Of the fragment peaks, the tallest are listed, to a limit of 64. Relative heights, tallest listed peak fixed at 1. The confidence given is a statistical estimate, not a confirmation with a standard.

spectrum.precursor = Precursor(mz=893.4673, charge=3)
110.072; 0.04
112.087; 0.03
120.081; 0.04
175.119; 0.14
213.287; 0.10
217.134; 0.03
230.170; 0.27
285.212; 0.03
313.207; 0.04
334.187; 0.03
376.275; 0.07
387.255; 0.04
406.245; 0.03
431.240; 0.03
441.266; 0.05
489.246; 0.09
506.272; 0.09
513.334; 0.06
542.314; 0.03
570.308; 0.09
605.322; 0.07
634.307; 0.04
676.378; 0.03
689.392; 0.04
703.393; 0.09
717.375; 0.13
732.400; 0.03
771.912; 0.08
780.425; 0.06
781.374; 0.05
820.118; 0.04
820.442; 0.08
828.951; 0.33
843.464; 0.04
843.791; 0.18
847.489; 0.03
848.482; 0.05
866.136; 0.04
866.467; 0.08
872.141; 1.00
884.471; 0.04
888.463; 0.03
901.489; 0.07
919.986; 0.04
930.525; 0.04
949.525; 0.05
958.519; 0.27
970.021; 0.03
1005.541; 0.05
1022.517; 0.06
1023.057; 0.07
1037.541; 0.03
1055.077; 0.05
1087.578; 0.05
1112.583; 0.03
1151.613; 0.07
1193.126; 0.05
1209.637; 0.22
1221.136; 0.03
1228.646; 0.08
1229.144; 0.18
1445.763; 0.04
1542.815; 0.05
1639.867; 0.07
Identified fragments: 872.141: precursor-CH4SO+++; 828.951: y15++; 958.519: b6-CH4SO; 230.170: intact tag; 1209.637: y11; 175.119: y1; 717.375: b4-CH4SO; 570.308: b3-CH4SO; 506.272: y4; 489.246: y4-NH3; 820.442: y15-NH3++; 771.912: y14-NH3++; 1023.057: y18++; 1639.867: y15-NH3; 901.489: y8; 605.322: y11++; 1151.613: y20++; 1022.517: b6; 780.425: y14++; 949.525: y17++; 1087.578: y19++; 1542.815: y14-NH3; 441.266: b2-CH4SO; 781.374: b4; 634.307: b3; 120.081: immonium F; 1445.763: y13-NH3; 1112.583: y10; 676.378: y6; 1037.541: b16++; 112.087: immonium R-NH3
Top hit: (tmt)-M(ox)QEFLQPPPRPPNPQAVPFSR
Posterior probability: 99%
Formula: C119[13C]4H189N32[15N]O32S
Intensity explained: 68%
Bond coverage: 13 of 20
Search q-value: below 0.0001
Organism: Equus caballus
Precursor neutral mass: 2677.380 Da
Order not shown by the fragments: L5-Q6, P8-R10, P12-N13, P14-Q15, P18-S20

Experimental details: Sample organism: Equus caballus. The study asks which molecular changes drive myofibrillar myopathy (MFM) in Warmblood horses. Gluteus medius biopsies from 5 MFM and 4 control Warmblood horses were profiled by TMT10 quantitative proteomics alongside a separate mRNA-seq dataset. Sample conditions: strain: Warmblood; material: gluteus medius muscle; mixed groups: myofibrillar myopathy and control horses in one TMT10 set; extract: RIPA buffer protein extract, tryptic peptides. Enzyme used for proteolysis: trypsin. Analysis was carried out on Q Exactive HF.